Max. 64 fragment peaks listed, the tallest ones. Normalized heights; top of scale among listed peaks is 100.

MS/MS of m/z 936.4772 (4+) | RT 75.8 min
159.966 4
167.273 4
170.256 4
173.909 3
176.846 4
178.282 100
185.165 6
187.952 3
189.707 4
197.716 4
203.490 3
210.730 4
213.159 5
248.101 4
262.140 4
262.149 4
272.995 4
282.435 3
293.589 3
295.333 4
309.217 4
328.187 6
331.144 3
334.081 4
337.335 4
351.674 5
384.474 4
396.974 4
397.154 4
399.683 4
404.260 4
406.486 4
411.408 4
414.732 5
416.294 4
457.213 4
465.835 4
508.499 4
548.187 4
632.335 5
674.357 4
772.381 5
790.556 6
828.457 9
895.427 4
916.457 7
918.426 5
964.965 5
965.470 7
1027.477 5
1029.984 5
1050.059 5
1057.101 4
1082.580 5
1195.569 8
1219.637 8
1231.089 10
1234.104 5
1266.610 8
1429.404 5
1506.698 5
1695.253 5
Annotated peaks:
- 632.34: y6
- 828.46: y8 +PV
- 414.73: y8 2+
- 964.97: y18 2+
- 213.16: b2 +VI
- 328.19: b3 +D
- 185.17: a2
- 965.47: y18 2+ isotope
Sequence: VIDVGTGSGILSIAAAM[Oxidation]LEAESVHAYDLDPVAVESAR (prob. 60%) or anything else (prob. 40%)
Measured neutral mass: 3741.880 Da

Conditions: Source organism: Bacillus subtilis subsp. subtilis str. 168. In-cell crosslinking mass spectrometry with the cleavable crosslinker DSSO was used to map protein-protein interactions in Bacillus subtilis. For this dataset the soluble proteome of crosslinked cells was separated by protein size exclusion chromatography into pools, each digested, with crosslinked peptides enriched and fractionated by cation exchange and peptide size exclusion chromatography before LC-MS; results were used to validate AlphaFold-Multimer models. The sample: strain: 168; material: cells, soluble proteome; treatment: in-cell crosslinking with DSSO; extract: crosslinked peptides enriched by cation exchange and size exclusion chromatography. Protease for the digest: trypsin. Spectra from Orbitrap Fusion Lumos.